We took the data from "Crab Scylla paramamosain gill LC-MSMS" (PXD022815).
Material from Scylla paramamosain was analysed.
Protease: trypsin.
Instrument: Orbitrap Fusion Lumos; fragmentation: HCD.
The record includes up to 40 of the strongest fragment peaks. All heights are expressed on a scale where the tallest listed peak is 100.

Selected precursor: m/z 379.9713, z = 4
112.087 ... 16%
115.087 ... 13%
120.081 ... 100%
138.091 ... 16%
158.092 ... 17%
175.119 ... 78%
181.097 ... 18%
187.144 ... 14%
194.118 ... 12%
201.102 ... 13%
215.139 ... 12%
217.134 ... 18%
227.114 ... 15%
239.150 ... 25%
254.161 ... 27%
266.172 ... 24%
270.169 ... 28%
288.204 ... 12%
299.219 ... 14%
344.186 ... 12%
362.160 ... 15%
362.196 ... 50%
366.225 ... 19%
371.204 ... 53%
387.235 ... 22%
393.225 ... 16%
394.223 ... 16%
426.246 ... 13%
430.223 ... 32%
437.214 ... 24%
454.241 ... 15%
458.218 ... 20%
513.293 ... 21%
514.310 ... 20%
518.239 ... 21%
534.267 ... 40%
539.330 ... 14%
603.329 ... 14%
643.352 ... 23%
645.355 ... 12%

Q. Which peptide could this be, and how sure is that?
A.
1. VRDM(+15.99)LILESRIR - 99%

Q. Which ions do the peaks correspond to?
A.
* 112.087 = immonium R-NH3
* 120.081 = b2-NH3^2+
* 158.092 = y1-NH3
* 175.119 = y1
* 239.150 = b2-NH3
* 266.172 = y4^2+
* 288.204 = y2
* 371.204 = b3
* 387.235 = y6^2+
* 454.241 = b4-CH4SO
* 514.310 = y4-NH3
* 518.239 = b4
* 643.352 = y5-NH3

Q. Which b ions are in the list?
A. b3 and b4.

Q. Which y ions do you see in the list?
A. y1, y2, y4 and y6.